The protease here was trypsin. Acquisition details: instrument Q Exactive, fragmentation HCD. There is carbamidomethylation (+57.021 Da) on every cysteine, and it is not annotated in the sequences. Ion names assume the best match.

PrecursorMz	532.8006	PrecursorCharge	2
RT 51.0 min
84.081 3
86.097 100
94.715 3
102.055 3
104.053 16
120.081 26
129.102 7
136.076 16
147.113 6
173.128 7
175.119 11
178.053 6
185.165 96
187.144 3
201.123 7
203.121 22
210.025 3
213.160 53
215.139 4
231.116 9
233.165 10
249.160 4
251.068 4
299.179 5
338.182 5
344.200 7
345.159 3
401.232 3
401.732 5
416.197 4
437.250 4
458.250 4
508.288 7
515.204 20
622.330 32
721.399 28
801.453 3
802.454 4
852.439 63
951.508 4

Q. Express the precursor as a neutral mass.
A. Take the m/z, subtract 1.00728, multiply what remains by 2, and you get 1063.587 Da.

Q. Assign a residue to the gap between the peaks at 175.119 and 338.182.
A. Gap 163.063: tyrosine (Y), residue mass 163.063.

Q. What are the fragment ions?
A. imm(L/I) = 86.097 | a2 = 185.165 | y7 = 852.439 | b2 = 213.160 | y5 = 622.330 | y6 = 721.399 | int VM-CO = 203.121 | imm(M) = 104.053 | imm(Y) = 136.076 | y1 = 175.119 | int VM = 231.116 | b3 = 344.200 | y4 = 508.288 | y2 = 338.182 | y3 = 437.250 | int MVNA = 416.197 | y8 = 951.508 | int MVN = 345.159

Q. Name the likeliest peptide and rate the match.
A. LVMVNAVYR (99%)

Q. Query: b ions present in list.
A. b2 and b3.